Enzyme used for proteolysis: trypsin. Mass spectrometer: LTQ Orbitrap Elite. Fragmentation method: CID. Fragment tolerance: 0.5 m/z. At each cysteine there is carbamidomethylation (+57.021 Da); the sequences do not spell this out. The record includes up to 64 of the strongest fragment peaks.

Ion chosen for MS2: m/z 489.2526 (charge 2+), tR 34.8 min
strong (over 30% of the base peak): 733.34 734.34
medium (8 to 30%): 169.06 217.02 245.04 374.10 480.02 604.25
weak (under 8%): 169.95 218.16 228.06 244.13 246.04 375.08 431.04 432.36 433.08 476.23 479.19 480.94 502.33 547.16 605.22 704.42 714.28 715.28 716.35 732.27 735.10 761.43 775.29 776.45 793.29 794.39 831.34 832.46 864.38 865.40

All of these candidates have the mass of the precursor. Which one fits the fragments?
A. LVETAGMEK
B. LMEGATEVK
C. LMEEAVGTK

Candidate B: LMEGATEVK. Matching b and y ions: 3 for A, 13 for B and 7 for C.

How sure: 0.99
Peak labels: 217.02 (a2), 245.04 (b2), 374.10 (b3), 476.23 (y4), 480.02 (precursor-H2O++), 604.25 (y6), 605.22 (y6 isotope), 715.28 (y7-H2O), 732.27 (b7), 733.34 (y7), 734.34 (y7 isotope), 831.34 (b8), 832.46 (b8 isotope), 864.38 (y8), 865.40 (y8 isotope)